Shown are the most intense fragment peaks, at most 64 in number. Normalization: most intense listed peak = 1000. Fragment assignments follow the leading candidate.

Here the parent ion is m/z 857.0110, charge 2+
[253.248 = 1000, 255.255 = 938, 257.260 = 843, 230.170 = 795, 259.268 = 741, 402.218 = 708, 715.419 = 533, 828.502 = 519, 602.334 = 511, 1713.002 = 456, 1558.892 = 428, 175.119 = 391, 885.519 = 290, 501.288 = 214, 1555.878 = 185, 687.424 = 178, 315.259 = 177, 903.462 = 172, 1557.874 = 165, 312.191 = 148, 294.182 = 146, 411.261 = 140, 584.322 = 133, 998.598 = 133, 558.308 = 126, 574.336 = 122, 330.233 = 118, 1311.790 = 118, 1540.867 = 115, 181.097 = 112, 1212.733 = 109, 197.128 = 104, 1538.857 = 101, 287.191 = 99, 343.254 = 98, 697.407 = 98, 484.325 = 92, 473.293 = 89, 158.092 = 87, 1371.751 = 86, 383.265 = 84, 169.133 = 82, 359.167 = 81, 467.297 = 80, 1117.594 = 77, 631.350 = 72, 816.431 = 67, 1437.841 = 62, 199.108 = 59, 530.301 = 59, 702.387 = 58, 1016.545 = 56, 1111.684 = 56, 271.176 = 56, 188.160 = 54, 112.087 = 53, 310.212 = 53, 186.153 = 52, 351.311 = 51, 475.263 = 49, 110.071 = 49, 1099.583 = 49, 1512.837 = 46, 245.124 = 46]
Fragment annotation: [(175.119, "y(1) +R"), (475.263, "y(4) +VNS"), (574.336, "y(5) +V"), (885.519, "y(8) +PTL"), (998.598, "y(9) +L"), (1111.684, "y(10) +I"), (1212.733, "y(11) +T"), (1311.790, "y(12) +V"), (287.191, "b(1) +[+229.1629]-G"), (402.218, "b(2) +D"), (501.288, "b(3) +V"), (602.334, "b(4) +T"), (715.419, "b(5) +I"), (828.502, "b(6) +L"), (158.092, "y(1)-NH3"), (245.124, "y(2)-NH3"), (359.167, "y(3)-NH3"), (584.322, "b(4)-H2O"), (697.407, "b(5)-H2O"), (473.293, "a(3)"), (687.424, "a(5)"), (1713.002, "p"), (294.182, "LPT-H2O internal"), (312.191, "LPT internal"), (411.261, "PTLV internal"), (112.087, "imm R-NH3"), (230.170, "intact tag")]
Call: [+229.1629]-GDVTILPTLVVNSR, firm, 99%
Calculated mass: 1712.0035 Da | Matched intensity: 48% | Bonds covered: 9 of 13 | Species: Pisum sativum | Measured neutral mass: 1712.007 Da | Order not shown by the fragments: P7-L9, V11-S13

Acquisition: The specimen is from Lathyrus oleraceus subsp. oleraceus. Sample details: material: seed protein isolate. Protease for the digest: trypsin. Acquisition was done on Q Exactive.